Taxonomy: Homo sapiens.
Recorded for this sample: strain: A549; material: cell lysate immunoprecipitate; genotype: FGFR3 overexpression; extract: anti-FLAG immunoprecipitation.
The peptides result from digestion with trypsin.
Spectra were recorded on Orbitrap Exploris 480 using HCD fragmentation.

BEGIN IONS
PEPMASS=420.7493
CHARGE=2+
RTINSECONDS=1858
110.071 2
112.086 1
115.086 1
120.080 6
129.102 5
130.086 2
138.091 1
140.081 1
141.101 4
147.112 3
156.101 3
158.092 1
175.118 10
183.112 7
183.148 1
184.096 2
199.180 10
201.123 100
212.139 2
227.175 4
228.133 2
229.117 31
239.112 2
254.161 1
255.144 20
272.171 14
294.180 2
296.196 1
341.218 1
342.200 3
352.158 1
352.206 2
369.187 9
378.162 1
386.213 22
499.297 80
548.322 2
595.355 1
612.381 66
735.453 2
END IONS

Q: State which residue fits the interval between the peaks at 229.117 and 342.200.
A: Peak-to-peak difference 113.083; matches leucine or isoleucine (L/I), residue mass 113.084.

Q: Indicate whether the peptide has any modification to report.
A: No, none.

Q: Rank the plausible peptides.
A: DLILNPR (firm, 99%)

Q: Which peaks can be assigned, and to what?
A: R-17 immonium = 112.09, y1-17 = 158.09, y1 = 175.12, internal-LI-28 = 199.18, a2 = 201.12, internal-LI = 227.18, internal-LN = 228.13, b2 = 229.12, y2-18 = 254.16, y2-17 = 255.14, y2 = 272.17, internal-ILN = 341.22, b3 = 342.20, y3-17 = 369.19, y3 = 386.21, y4 = 499.30, y5-17 = 595.36, y5 = 612.38

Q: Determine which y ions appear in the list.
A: y1, y2, y3, y4 and y5.

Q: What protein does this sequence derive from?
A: Splicing factor 3B subunit 3 (SF3B3, Q15393), residues 912 to 918.